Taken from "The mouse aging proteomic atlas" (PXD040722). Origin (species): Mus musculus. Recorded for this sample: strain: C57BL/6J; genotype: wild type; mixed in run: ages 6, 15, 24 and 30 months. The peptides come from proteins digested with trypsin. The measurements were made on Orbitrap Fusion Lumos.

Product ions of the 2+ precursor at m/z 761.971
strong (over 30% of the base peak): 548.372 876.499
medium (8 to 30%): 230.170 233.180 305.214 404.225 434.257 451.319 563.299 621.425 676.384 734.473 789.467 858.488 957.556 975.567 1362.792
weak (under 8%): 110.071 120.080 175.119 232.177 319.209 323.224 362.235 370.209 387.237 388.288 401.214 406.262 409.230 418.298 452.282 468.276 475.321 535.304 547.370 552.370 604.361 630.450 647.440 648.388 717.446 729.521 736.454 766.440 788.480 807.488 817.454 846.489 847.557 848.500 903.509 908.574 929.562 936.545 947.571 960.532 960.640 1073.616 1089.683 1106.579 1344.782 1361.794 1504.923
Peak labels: y1 +K[TMTpro] at 451.319, y2 +P at 548.372, y3 +V at 647.440, y4 +S at 734.473, y5 +L at 847.557, y6 +L at 960.640, y7 +E at 1089.683, b1 +[TMTpro]-E at 434.257, b2 +E at 563.299, b3 +L at 676.384, b4 +L at 789.467, b5 +S at 876.499, b6 +V at 975.567, y4-17 at 717.446, b5-18 at 858.488, b6-18 at 957.556, a1 at 406.262, a2 at 535.304, a3 at 648.388, a5 at 848.500, a6 at 947.571, whole tag at 305.214
Sequence: [TMTpro]-EELLSVPK[TMTpro] (confidence 0.99)
Modifications: a TMTpro tag on the N-terminus and a TMTpro tag on K8; Calculated mass: 1521.9263 Da; Share of listed intensity explained: 71%; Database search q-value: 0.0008; Precursor neutral mass: 1521.927 Da; Order not fixed by the main ion series: none